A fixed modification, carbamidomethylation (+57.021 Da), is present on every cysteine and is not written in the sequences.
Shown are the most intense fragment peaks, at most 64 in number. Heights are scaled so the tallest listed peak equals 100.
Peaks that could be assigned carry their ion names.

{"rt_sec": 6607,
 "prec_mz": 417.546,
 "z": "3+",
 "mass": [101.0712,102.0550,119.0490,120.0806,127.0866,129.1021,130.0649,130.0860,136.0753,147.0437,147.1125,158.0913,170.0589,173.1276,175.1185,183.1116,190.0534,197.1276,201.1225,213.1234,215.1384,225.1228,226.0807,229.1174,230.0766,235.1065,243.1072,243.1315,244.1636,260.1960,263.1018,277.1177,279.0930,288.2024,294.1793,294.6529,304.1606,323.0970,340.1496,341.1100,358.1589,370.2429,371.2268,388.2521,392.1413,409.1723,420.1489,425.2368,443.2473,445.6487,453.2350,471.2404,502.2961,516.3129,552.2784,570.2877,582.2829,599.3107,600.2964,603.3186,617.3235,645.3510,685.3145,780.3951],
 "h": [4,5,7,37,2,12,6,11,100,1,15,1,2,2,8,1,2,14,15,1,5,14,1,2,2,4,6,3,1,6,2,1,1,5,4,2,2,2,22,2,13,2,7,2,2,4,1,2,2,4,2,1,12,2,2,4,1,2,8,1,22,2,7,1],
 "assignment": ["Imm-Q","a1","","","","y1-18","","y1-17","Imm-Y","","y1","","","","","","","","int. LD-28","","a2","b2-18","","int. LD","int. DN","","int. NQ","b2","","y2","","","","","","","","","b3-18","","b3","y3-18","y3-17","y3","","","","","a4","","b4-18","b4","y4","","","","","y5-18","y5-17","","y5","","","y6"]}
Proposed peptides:
1. ELDLYDNQIK [0.99]
Chemical formula: C55H87N13O20
Theoretical neutral mass: 1249.6190 Da
Intensity explained: 67%
Bond coverage: 8 of 9
Source protein: Protein phosphatase 1 regulatory subunit 7 (PPP1R7, Q15435)
Precursor neutral mass: 1249.616 Da

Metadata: The sample comes from Homo sapiens. Experimental condition: material: colorectal tissue, microdissected cells (FFPE); clinical group: cancer. Digestion of the proteins employed trypsin. Which fragmentation method? HCD.